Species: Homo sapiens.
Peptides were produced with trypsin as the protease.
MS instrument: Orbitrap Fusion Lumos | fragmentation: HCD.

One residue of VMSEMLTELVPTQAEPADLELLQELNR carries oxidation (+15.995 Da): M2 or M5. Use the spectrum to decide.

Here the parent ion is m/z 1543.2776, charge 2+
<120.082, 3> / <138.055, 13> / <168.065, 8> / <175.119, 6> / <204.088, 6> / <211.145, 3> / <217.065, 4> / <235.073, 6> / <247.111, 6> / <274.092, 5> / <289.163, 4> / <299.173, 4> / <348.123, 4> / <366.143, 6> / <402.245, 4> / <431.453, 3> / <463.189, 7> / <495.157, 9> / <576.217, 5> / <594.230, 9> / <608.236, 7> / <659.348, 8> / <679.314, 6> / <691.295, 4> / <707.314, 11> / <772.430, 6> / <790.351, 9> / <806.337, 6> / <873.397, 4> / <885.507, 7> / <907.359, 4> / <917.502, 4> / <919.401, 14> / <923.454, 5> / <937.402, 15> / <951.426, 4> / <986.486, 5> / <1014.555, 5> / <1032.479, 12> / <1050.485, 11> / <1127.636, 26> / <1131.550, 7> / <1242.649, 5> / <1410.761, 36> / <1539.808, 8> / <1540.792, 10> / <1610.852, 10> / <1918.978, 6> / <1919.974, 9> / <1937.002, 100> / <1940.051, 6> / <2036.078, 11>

Site: M2. Peptide: VM(+15.99)SEMLTELVPTQAEPADLELLQELNR. M2, not M5, is consistent with b2 at 247.111 and b4 at 463.189.

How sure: 98%
Labelled peaks: 1937.002 [y17], 1410.761 [y12], 1127.636 [y9], 937.402 [b8], 919.401 [b8-H2O], 1032.479 [b9-H2O], 707.314 [b6], 2036.078 [y18], 1050.485 [b9], 1610.852 [y14], 790.351 [b7-H2O], 1919.974 [y17-NH3], 495.157 [internal M(+15.99)SEM], 594.230 [b5], 1539.808 [y13], 659.348 [y5], 1131.550 [b10-H2O], 885.507 [y7], 463.189 [b4], 235.073 [internal M(+15.99)S], 247.111 [b2], 175.119 [y1], 679.314 [a6], 1918.978 [y17-H2O], 772.430 [y6], 1014.555 [y8], 576.217 [b5-H2O], 986.486 [b9-CH4SO], 1242.649 [y10], 289.163 [y2], 348.123 [internal SEM], 402.245 [y3], 217.065 [internal M(+15.99)S-H2O]